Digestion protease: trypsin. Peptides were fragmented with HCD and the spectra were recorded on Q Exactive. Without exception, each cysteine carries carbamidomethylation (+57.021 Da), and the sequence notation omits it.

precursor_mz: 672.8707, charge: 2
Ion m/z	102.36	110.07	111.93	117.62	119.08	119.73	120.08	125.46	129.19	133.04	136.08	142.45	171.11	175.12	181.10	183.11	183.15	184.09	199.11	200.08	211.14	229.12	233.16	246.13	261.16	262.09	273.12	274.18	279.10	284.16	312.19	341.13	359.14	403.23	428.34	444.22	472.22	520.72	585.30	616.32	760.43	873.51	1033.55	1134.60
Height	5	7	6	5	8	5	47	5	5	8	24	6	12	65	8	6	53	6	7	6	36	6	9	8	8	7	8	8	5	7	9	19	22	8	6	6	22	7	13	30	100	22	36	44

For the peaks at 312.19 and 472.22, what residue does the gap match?
Peak-to-peak difference 160.03; matches cysteine (C) with carbamidomethylation, residue mass 160.03.

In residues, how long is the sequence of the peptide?
The peptide has 11 residues.

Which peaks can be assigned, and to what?
120.08 (imm. F); 133.04 (imm. C(cam)); 171.11 (int. PT-CO); 175.12 (y1); 181.10 (int. PT-H2O); 183.15 (a2); 199.11 (int. PT); 211.14 (b2); 229.12 (int. LD); 233.16 (int. IF-CO); 261.16 (int. IF); 262.09 (int. TC); 273.12 (y2-NH3); 312.19 (b3); 341.13 (int. PTC-H2O); 359.14 (int. PTC); 403.23 (y3); 444.22 (a4); 472.22 (b4); 585.30 (b5); 616.32 (y10++); 760.43 (y6); 873.51 (y7); 1033.55 (y8); 1134.60 (y9)

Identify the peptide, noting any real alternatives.
LPTCLPIFLDR
ID confidence: 99%

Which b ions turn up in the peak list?
b2, b3, b4 and b5.